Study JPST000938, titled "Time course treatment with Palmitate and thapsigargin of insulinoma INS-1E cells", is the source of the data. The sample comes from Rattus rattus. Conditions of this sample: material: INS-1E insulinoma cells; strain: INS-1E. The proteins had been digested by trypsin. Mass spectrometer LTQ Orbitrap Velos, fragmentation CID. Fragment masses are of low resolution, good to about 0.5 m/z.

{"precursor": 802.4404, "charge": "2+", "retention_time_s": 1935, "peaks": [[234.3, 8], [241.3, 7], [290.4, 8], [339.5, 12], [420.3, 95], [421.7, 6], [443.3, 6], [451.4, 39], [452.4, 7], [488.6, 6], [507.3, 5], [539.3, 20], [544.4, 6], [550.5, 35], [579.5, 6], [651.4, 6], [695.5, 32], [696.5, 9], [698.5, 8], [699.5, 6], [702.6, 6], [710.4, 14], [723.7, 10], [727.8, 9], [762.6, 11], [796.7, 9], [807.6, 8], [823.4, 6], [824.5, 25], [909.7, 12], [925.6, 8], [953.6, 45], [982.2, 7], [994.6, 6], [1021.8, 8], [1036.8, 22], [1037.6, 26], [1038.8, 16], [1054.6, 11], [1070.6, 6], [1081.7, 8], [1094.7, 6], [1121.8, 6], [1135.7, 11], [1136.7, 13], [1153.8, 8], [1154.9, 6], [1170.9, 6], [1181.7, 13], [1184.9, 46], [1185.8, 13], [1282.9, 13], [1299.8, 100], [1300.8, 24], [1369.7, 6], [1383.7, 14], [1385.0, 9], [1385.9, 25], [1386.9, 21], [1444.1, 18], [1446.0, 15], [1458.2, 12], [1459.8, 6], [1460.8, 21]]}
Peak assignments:
b1: 420.3
y1: 451.4
y1 isotope: 452.4
a2: 539.3
y2: 550.5
y3: 651.4
b3: 695.5
b3 isotope: 696.5
y4-H2O: 762.6
b4: 824.5
y5: 909.7
a5: 925.6
b5: 953.6
y6 or b6-NH3: 1037.6
b6: 1054.6
b7-H2O: 1135.7
b7-NH3: 1136.7
b7: 1153.8
b7 isotope: 1154.9
y7: 1184.9
y7 isotope: 1185.8
ID: (itraq8)-DFQEETVK(itraq8)
How sure: 99%
Formula: C57[13C]14H114N16[15N]2O23 | Calculated monoisotopic mass: 1602.8715 Da | Explained intensity: 47% | Backbone bonds with an ion: 6 of 7 | Observed mass: 1602.866 Da